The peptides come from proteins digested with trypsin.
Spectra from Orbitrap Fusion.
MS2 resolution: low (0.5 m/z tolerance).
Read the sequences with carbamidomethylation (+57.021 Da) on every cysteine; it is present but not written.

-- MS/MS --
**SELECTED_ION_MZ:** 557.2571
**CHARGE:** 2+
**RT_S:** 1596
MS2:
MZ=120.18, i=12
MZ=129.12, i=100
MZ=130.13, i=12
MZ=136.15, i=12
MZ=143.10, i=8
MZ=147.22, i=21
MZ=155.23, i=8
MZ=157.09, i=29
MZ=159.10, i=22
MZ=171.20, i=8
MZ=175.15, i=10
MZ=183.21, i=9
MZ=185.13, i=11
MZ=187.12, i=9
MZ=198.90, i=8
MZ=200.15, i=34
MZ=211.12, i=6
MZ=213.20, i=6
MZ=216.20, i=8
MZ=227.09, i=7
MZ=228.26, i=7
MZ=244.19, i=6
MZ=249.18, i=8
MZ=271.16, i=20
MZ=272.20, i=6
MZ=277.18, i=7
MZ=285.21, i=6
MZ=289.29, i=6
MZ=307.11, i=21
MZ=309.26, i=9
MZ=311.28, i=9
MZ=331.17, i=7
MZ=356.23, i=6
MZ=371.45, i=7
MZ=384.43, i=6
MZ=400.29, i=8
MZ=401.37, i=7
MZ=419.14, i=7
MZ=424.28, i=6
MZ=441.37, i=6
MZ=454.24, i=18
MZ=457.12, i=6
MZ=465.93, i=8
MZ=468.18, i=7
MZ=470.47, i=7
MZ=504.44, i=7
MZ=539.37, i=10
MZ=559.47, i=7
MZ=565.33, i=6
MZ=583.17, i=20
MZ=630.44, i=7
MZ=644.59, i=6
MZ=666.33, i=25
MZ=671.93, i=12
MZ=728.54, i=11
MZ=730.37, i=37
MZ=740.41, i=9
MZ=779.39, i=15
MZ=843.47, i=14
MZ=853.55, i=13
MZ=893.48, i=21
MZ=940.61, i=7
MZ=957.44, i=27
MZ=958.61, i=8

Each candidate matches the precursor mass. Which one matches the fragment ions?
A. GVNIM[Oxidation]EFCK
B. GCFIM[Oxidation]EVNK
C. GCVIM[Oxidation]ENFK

Final answer: A, GVNIM[Oxidation]EFCK.

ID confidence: confident
Peaks accounted for: Imm-F 120.18; a2 129.12; y1 147.22; b2 157.09; b3 271.16; y2-H2O 289.29; y2 307.11; a4 356.23; b4 384.43; y3 454.24; y4-H2O 565.33; y4 583.17; y5 730.37; y6 843.47; y7 957.44; y7 iso1 958.61